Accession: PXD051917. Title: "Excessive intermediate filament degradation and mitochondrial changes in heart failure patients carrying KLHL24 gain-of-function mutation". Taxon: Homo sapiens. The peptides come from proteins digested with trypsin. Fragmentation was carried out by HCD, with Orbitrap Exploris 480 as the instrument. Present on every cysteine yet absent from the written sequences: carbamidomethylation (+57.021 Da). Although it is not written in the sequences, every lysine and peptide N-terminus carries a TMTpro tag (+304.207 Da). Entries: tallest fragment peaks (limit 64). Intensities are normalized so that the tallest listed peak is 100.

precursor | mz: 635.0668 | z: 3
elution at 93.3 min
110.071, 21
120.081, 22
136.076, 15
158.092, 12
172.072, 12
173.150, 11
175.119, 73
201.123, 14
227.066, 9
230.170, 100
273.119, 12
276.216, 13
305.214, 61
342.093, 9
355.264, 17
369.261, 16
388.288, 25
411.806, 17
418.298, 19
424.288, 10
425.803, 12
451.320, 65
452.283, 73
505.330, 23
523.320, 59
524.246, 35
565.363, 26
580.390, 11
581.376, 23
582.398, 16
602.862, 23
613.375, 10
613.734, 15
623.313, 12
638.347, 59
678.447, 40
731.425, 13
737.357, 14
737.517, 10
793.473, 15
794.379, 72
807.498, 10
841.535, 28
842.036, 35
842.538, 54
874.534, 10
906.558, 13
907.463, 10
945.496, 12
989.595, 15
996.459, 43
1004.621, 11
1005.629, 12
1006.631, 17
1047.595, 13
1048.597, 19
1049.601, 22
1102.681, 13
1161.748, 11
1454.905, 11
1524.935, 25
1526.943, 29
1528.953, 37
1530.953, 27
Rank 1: KLM[+15.9949]LDLNK
Probability: 90%
Modifications: oxidation on M3; Elemental formula: C67[13C]21H154N14[15N]6O22S; Calculated mass: 1902.1794 Da; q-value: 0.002; Species: Homo sapiens; Residues the ladder does not order: none
Annotation: y1 at 451.320 | y2 at 565.363 | y3 at 678.447 | y4 at 793.473 | y5 at 906.558 | b1 at 737.517 | b1(2+) at 369.261 | b2(2+) at 425.803 | b5(2+) at 613.375 | y6-CH4SO at 989.595 | y7-CH4SO at 1102.681 | b5-CH4SO at 1161.748 | precursor-CH4SO(3+) at 613.734 | cleaved tag at 305.214
Further peaks fit a co-eluting peptide: FADQDDIGNVSFDR [z=3] - y1 at 175.119 | b2 at 523.320 | y4 at 524.246 | y5 at 623.313 | b3 at 638.347 | y6 at 737.357 | y7 at 794.379 | y8 at 907.463 | b6 at 996.459